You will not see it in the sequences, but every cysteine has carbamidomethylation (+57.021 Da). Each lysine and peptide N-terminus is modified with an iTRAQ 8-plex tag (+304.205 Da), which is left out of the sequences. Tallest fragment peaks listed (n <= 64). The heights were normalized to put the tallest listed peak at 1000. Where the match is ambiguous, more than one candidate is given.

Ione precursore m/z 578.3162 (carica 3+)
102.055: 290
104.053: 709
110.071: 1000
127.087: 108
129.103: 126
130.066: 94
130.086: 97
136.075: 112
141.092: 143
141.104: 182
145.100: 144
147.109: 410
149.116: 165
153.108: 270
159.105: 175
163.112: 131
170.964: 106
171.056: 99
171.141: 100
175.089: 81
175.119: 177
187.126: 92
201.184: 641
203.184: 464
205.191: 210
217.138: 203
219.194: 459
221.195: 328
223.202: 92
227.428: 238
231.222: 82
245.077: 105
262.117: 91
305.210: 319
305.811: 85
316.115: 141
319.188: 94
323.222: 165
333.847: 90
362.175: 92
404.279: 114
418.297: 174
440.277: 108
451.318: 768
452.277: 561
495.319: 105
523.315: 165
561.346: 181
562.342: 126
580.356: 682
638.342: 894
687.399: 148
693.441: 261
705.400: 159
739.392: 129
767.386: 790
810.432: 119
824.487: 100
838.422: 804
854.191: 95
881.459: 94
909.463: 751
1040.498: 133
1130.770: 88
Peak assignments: 451.318 [y1] | 580.356 [y2] | 693.441 [y3] | 824.487 [y4] | 452.277 [b1] | 523.315 [b2] | 638.342 [b3] | 767.386 [b4] | 838.422 [b5] | 909.463 [b6] | 1040.498 [b7] | 562.342 [y2-H2O] | 495.319 [a2] | 739.392 [a4] | 810.432 [a5] | 881.459 [a6] | 245.077 [int DE] | 316.115 [int ADE] | 102.055 [imm. E] | 104.053 [imm. M] | 305.210 [tag ion]
Ranked matches: {"FADEAAMLEK": "99%"}
Monoisotopic mass: 1731.9327 Da
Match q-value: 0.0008

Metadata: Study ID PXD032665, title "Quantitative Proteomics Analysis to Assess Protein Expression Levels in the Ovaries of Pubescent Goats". Derived from Capra hircus. Sample details: strain: Anhui white goat; material: ovary; itraq mix: prepubertal and pubertal ovaries. Cleavage enzyme: trypsin. The mass spectrometer used for acquisition was Q Exactive HF.